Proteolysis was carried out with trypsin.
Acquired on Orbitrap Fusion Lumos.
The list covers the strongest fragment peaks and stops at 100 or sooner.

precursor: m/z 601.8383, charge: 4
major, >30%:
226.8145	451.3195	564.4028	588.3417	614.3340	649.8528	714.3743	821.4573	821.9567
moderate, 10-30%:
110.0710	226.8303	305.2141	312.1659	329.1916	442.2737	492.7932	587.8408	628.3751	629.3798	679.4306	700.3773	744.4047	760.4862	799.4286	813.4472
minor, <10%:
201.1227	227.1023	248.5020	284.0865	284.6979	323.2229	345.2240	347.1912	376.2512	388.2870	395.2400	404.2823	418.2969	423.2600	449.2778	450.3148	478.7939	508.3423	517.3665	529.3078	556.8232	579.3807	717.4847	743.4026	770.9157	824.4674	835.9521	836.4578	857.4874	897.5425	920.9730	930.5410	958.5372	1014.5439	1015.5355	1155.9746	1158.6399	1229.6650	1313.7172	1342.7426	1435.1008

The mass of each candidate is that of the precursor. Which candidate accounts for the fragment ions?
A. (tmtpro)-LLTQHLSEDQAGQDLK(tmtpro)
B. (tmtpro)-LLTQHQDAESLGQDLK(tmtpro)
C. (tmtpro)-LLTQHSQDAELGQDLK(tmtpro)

Chosen: C ((tmtpro)-LLTQHSQDAELGQDLK(tmtpro)). Matching b and y ions: 10 for A, 11 for B and 15 for C.

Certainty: 99%
Annotated peaks:
m/z 451.32: y1 +K(tmtpro)
m/z 564.40: y2 +L
m/z 679.43: y3 +D
m/z 418.30: b1 +(tmtpro)-L
m/z 760.49: b4 +LTQ
m/z 897.54: b5 +H
m/z 449.28: b5++
m/z 492.79: b6++ +S
m/z 556.82: b7++ +Q
m/z 614.33: b8++ +D
m/z 649.85: b9++ +A
m/z 714.37: b10++ +E
m/z 770.92: b11++ +L
m/z 799.43: b12++ +G
m/z 920.97: b14++ +QD
m/z 395.24: y4-H2O++
m/z 110.07: immonium H
m/z 305.21: tag ion